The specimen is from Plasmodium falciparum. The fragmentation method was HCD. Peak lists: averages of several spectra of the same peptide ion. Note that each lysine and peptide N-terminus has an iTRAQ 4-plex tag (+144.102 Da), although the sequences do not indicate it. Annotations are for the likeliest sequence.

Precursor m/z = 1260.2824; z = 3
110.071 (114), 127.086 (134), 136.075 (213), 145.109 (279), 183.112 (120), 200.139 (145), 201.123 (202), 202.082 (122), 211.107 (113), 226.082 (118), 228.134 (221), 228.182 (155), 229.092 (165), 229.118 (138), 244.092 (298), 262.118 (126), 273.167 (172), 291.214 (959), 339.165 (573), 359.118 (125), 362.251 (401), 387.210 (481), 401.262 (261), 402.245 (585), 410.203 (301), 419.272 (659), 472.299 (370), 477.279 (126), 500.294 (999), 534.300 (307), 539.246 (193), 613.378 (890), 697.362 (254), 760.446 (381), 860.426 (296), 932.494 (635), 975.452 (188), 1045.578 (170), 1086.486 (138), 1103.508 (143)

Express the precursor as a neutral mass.
In daltons, 3777.825, from (m/z − 1.00728) × 3.

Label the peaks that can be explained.
Imm-Y = 136.075 | whole tag = 145.109 | internal NI-CO = 200.139 | internal DI-CO = 201.123 | internal SN = 202.082 | internal NE-H2O = 226.082 | internal NI = 228.134 | internal NN = 229.092 | internal DI = 229.118 | internal NE = 244.092 | internal FN = 262.118 | b1 = 273.167 | y1 = 291.214 | internal NED = 359.118 | b2 = 387.210 | y2-H2O = 401.262 | y2-NH3 = 402.245 | y2 = 419.272 | a3 = 472.299 | b3 = 500.294 | y3 = 534.300 | b4 = 613.378 | y4 = 697.362 | b5 = 760.446 | y5 = 860.426 | b7 = 932.494 | y6 = 975.452 | b8 = 1045.578 | y7-NH3 = 1086.486 | y7 = 1103.508

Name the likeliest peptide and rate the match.
QNILFGDIESNIFNEDIDLNNIQDYYDQK
Match confidence: very strong, 99%

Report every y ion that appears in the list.
y1, y2, y3, y4, y5, y6 and y7.